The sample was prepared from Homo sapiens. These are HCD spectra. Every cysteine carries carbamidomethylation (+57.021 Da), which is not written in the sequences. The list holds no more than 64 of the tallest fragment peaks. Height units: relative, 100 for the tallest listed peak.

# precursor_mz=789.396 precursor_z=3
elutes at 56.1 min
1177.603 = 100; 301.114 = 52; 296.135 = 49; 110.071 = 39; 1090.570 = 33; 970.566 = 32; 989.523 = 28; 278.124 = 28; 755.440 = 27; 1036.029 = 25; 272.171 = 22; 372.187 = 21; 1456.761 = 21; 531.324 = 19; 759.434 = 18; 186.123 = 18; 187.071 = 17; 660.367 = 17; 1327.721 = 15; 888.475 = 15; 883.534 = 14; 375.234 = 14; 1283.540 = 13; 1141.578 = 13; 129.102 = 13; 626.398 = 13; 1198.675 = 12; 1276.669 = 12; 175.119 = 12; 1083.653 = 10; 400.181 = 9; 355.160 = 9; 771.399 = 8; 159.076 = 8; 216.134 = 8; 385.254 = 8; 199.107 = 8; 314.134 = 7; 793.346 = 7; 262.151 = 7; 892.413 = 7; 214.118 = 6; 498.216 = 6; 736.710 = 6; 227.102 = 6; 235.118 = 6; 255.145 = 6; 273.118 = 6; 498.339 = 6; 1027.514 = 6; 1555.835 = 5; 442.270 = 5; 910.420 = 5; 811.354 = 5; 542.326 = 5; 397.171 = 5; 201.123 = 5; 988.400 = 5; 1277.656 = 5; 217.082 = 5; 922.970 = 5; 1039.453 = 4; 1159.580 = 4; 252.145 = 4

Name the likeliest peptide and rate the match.
- SAHPESTTVEEDISKEQLLPR [0.99]

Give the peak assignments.
immonium H = 110.071; b2 = 159.076; y1 = 175.119; internal PE-CO = 199.107; internal TV = 201.123; internal SK = 216.134; internal ES = 217.082; internal PE = 227.102; internal HP = 235.118; y2-NH3 = 255.145; y2 = 272.171; b3-H2O = 278.124; b3 = 296.135; internal PES = 314.134; y3 = 385.254; y7++ = 442.270; y4 = 498.339; y9++ = 542.326; y5 = 626.398; y19+++ = 736.710; y6 = 755.440; b8-H2O = 793.346; b8 = 811.354; y7 = 883.534; b9-H2O = 892.413; b9 = 910.420; y8 = 970.566; y18-NH3++ = 1027.514; y18++ = 1036.029; y9 = 1083.653; y10 = 1198.675; b12 = 1283.540; y11 = 1327.721; y12 = 1456.761; y13 = 1555.835
Probable co-eluting peptide: GENVSTTEVEGVLSR (2+, m/z 788.89): b2 = 187.071; y2 = 262.151; b3 = 301.114; y3 = 375.234; b4 = 400.181; y5 = 531.324; y6 = 660.367; y7 = 759.434; y8 = 888.475; y9 = 989.523; y10 = 1090.570; y11 = 1177.603; y12 = 1276.669